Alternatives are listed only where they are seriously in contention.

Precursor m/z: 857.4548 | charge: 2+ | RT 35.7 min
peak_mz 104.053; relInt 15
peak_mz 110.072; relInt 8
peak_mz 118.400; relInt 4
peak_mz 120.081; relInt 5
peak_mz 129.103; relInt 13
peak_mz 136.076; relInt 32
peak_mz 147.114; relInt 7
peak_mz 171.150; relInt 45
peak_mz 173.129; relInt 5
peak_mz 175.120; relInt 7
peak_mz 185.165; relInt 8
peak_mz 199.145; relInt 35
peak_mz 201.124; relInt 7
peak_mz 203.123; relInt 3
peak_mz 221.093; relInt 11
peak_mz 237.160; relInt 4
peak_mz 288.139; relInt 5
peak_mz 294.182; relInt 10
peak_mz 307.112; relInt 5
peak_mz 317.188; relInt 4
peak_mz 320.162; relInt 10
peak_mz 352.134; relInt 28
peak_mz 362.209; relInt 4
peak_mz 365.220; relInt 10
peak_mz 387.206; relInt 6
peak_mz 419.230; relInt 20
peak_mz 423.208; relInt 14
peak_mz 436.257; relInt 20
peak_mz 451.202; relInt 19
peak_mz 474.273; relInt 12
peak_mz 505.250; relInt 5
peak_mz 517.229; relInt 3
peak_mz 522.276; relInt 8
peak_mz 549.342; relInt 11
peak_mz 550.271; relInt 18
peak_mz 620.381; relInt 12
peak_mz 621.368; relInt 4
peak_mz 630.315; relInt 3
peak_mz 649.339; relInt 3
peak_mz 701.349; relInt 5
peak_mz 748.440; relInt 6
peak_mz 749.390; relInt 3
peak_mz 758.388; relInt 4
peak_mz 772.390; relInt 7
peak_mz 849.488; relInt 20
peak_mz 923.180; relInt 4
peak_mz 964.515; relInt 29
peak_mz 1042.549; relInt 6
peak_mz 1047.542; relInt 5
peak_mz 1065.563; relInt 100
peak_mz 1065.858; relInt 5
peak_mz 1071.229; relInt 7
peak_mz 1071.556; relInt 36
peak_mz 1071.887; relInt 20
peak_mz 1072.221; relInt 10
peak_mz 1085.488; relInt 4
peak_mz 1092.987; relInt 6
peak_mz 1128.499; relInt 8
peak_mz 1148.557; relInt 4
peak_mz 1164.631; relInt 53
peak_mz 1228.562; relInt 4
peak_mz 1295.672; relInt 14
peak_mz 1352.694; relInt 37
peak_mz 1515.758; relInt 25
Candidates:
* VVYGMVTDTQALAAFK, 0.99
Modified residues: none | Elemental formula: C78H124N18O23S | Theoretical neutral mass: 1712.8807 Da | Error: +8.3 ppm | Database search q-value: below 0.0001 | Residues whose order the peaks leave open: none
Annotated peaks: 104.053 [imm(M)] | 120.081 [imm(F)] | 129.103 [y1-H2O] | 136.076 [imm(Y)] | 147.114 [y1] | 171.150 [a2] | 173.129 [internal-VT-CO] | 199.145 [b2] | 201.124 [internal-VT] | 221.093 [internal-YG] | 288.139 [internal-GMV] | 294.182 [y2] | 320.162 [internal-VYG] | 352.134 [internal-YGM] | 362.209 [b3] | 365.220 [y3] | 419.230 [b4] | 436.257 [y4] | 451.202 [internal-VYGM] | 522.276 [a5] | 549.342 [y5] | 550.271 [b5] | 620.381 [y6] | 649.339 [b6] | 748.440 [y7] | 758.388 [y14++] | 849.488 [y8] | 964.515 [y9] | 1065.563 [y10] | 1164.631 [y11] | 1295.672 [y12] | 1352.694 [y13] | 1515.758 [y14]

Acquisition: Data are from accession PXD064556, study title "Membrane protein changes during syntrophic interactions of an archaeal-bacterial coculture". Species listed for the study: Nitratidesulfovibrio vulgaris str. Hildenborough and Methanococcus maripaludis S2. Sample conditions: material: whole cells; medium: CCMA medium, anaerobic, 37 °C; time: stationary phase. Protease used: trypsin. Spectra were recorded on Orbitrap Exploris 480 using HCD fragmentation.